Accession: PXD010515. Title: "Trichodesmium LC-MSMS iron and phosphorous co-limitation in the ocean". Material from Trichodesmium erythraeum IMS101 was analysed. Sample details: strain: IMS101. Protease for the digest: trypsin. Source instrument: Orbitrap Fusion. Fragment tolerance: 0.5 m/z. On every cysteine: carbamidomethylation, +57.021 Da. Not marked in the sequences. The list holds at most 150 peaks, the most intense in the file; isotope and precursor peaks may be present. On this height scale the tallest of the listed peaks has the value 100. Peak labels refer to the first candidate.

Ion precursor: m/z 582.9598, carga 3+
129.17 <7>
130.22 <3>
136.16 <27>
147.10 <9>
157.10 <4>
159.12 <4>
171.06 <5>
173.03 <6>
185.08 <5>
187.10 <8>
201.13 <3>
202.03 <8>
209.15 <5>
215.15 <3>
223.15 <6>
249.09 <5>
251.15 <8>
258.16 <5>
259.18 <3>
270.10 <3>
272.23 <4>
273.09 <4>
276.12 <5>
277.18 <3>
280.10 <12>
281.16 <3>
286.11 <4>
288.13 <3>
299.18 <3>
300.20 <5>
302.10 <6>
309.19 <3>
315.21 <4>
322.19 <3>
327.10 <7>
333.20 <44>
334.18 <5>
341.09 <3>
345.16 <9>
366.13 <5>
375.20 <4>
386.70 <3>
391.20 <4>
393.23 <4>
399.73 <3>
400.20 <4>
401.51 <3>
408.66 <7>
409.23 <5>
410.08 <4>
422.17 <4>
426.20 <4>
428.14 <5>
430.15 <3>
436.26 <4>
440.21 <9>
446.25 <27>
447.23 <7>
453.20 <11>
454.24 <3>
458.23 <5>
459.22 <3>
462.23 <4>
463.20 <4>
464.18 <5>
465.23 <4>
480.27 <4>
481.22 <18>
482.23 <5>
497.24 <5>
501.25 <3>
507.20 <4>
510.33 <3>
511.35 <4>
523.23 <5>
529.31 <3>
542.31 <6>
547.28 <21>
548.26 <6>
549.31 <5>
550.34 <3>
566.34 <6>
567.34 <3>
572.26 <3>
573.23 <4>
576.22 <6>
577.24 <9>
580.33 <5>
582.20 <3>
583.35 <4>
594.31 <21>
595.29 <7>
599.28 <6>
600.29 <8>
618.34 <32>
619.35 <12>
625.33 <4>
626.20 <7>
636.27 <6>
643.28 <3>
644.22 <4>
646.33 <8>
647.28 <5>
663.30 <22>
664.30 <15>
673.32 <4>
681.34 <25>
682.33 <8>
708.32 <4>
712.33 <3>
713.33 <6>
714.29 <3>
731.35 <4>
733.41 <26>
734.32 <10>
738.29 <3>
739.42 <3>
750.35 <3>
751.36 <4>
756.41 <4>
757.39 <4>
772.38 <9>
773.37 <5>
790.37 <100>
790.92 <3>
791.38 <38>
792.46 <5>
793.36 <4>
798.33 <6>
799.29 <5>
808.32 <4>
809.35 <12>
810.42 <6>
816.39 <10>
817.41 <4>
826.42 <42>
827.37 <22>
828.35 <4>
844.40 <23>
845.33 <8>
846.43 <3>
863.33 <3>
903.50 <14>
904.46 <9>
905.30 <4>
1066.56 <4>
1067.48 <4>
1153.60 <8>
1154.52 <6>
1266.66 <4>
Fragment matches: 147.10 (y1 +K), 276.12 (y2 +E), 333.20 (y3 +G), 446.25 (y4 +L), 547.28 (y5 +T), 618.34 (y6 +A), 733.41 (y7 +D), 790.37 (y8 +G), 903.50 (y9 +L), 1066.56 (y10 +Y), 1153.60 (y11 +S), 1266.66 (y12 +L), 202.03 (b2 +SN), 481.22 (b5 +AAH), 594.31 (b6 +L), 681.34 (b7 +S), 844.40 (b8 +Y), 258.16 (y2-H2O), 315.21 (y3-H2O), 529.31 (y5-H2O), 772.38 (y8-H2O), 663.30 (b7-H2O), 826.42 (b8-H2O), 453.20 (a5), 136.16 (imm. Y), 447.23 (y4 M+1), 482.23 (b5 M+1), 548.26 (y5 M+1), 595.29 (b6 M+1), 619.35 (y6 M+1), 682.33 (b7 M+1), 734.32 (y7 M+1), 827.37 (b8-H2O M+1), 845.33 (b8 M+1), 904.46 (y9 M+1), 1067.48 (y10 M+1), 1154.52 (y11 M+1)
Top hit: SNAAHLSYLGDATLGEK
Posterior probability: 99%
PTMs: none | Calculated mass: 1745.8584 Da | Mass error: -0.5 ppm | Share of listed intensity explained: 52% | Bonds covered: 13 of 16 | Source protein: Bifunctional protein GlmU (glmU, Q118R6) | Location: 364-380 | Taxon: Trichodesmium erythraeum | Measured neutral mass: 1745.858 Da